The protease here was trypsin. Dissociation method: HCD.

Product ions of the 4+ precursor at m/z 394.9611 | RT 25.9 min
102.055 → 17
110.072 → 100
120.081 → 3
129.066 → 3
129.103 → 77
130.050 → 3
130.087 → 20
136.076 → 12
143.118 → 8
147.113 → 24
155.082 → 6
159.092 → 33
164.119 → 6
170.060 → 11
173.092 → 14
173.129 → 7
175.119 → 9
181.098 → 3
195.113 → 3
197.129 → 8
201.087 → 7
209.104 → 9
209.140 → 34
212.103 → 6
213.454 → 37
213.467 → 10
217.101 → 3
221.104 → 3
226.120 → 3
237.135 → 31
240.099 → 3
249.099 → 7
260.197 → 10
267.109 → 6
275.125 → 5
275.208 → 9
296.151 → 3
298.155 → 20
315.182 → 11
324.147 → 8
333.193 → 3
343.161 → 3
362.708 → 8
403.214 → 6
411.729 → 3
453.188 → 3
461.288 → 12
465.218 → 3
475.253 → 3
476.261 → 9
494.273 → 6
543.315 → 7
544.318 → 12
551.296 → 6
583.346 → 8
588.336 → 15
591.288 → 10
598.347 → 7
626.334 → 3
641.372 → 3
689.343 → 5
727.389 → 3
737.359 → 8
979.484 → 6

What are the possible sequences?
HVKDEQIEHWKK
Confidence: almost certain, 98%

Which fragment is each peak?
imm(E) = 102.055; imm(H) = 110.072; y1-H2O+ = 129.103; y1-NH3+ = 130.087; y1+ = 147.113; imm(W) = 159.092; a2+ = 209.140; b2+ = 237.135; internal EH-H2O = 249.099; internal EH = 267.109; y2+ = 275.208; b5-H2O++ = 296.151; internal WK = 315.182; internal HW = 324.147; internal EHW = 453.188; y3+ = 461.288; y7-NH3++ = 476.261; b5-H2O+ = 591.288; y4+ = 598.347; y5+ = 727.389; b6+ = 737.359; b8+ = 979.484